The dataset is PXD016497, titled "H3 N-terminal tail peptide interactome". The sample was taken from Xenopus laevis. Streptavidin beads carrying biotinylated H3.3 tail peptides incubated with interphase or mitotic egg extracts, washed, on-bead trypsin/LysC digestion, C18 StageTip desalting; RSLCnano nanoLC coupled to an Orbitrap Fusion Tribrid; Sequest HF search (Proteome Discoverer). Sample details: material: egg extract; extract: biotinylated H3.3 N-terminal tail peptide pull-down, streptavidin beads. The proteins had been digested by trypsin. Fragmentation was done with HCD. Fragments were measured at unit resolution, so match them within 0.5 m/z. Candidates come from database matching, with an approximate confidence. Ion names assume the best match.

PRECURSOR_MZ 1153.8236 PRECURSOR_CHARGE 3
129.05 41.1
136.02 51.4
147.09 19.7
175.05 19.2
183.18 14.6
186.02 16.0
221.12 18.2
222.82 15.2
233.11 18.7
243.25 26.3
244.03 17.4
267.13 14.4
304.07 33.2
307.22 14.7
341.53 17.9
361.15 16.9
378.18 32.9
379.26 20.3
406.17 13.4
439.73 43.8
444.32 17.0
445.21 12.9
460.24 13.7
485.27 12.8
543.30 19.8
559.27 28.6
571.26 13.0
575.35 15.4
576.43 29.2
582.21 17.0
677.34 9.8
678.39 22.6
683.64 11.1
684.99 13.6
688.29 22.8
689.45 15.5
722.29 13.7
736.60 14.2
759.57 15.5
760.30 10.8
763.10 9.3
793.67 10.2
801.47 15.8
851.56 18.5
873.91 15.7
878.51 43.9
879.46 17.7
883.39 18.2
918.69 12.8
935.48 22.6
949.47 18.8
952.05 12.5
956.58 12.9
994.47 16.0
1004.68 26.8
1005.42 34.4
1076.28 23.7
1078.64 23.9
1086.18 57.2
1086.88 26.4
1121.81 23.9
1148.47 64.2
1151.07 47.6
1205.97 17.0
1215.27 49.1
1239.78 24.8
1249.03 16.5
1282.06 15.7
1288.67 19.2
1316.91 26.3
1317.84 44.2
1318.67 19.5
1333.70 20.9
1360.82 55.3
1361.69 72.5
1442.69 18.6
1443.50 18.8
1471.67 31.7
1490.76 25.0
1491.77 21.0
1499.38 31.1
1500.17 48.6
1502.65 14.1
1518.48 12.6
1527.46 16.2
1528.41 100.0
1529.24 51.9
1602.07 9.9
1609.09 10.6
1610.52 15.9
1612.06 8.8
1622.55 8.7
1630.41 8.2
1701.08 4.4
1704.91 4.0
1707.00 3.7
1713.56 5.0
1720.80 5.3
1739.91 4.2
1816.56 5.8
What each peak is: y(1)+ (175.05), y(3)+ (444.32), y(3)++ (222.82), y(7)+ (878.51), y(7)++ (439.73), y(10)++ (576.43), y(12)++ (678.39), y(15)++ (873.91), y(18)++ (1004.68), y(19)++ (1086.18), y(21)++ (1215.27), y(22)++ (1288.67), y(24)++ (1360.82), y(27)++ (1499.38), y(29)++ (1609.09), b(3)+ (186.02), b(4)+ (243.25), b(5)+ (406.17), b(18)+ (1713.56), b(9)-H2O+ (722.29), a(5)+ (378.18), y(4)+ or b(8)-H2O+ (559.27), imm. Y (136.02), y(7)+ isotope (879.46)
Proposed sequence: GGAGYGGGYSGFEEYGGFNNYGFGTDGFDDRLR [very high, 99%]
Elemental formula: C154H203N41O52 | Theoretical neutral mass: 3458.4501 Da | Error: -0.3 ppm | Explained intensity: 30% | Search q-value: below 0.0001 | Precursor neutral mass: 3458.449 Da | Order not shown by the fragments: G1-A3, G7-Y9, S10-G11, G16-F18, N19-Y21, G22-F23, G24-D26, G27-D30, R31-L32